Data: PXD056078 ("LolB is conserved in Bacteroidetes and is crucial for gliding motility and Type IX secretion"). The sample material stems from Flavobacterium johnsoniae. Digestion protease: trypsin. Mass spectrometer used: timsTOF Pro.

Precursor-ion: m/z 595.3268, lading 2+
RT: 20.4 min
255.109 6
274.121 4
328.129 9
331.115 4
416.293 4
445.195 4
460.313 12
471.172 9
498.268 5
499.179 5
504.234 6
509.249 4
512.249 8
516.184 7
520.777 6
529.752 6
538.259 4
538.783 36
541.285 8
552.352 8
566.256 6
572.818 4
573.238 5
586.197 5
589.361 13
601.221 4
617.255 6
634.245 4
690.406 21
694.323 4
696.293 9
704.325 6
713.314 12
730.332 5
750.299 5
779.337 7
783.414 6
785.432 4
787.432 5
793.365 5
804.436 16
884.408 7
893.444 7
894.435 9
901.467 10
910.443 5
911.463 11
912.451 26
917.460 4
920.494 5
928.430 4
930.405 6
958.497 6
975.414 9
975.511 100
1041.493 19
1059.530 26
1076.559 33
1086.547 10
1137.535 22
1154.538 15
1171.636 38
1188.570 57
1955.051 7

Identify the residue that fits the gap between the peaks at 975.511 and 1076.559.
The two peaks differ by 101.048; this matches threonine (T), residue mass 101.048.

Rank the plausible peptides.
LTGNNTELTVK
ID confidence: confident
Runners-up: -

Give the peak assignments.
- 975.51: y9
- 538.78: y10²⁺
- 1076.56: y10
- 1059.53: y10-NH3
- 690.41: y6
- 804.44: y7
- 589.36: y5
- 713.31: b7-NH3
- 460.31: y4
- 901.47: y8-NH3
- 958.50: y9-NH3
- 730.33: b7